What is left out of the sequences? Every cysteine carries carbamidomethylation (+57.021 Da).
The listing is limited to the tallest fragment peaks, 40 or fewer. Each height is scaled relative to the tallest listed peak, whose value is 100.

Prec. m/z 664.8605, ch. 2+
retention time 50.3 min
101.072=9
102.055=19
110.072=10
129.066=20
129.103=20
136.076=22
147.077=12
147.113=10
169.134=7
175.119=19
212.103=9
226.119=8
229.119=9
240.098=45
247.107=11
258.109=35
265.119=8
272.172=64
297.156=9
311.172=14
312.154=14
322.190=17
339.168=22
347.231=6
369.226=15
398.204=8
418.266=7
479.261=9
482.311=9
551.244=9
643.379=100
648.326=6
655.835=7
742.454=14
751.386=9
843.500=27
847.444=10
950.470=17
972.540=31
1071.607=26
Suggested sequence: EQVETVPQATVK
ID confidence: high
Other contenders: none in contention
Modified residues: none | Formula: C57H97N15O21 | Calculated monoisotopic mass: 1327.6983 Da | Intensity explained: 59% | Backbone bonds with an ion: 8 of 11 | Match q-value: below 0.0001 | From protein: Histone-lysine N-methyltransferase NSD3 (NSD3, Q9BZ95) | Residues: 602-613 | Order not shown by the fragments: E1-Q2, P7-Q8, T10-V11
Marked peaks: 101.072 [Q immonium], 102.055 [a1], 129.103 [y1-H2O], 147.113 [y1], 226.119 [int. PQ], 229.119 [int. VE], 240.098 [b2-H2O], 258.109 [b2], 297.156 [int. PQA], 322.190 [y6++], 339.168 [b3-H2O], 347.231 [y3], 398.204 [int. PQAT], 418.266 [y4], 643.379 [y6], 742.454 [y7], 843.500 [y8], 972.540 [y9], 1071.607 [y10]

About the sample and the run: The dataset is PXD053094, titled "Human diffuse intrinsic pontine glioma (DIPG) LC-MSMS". Source species: Homo sapiens. Sample conditions: material: anti-Flag immunoprecipitate from whole-cell lysate; extract: Flag affinity pull-down, SDS-PAGE gel bands. Digested with trypsin. Note that the data were acquired on Q Exactive HF with HCD fragmentation.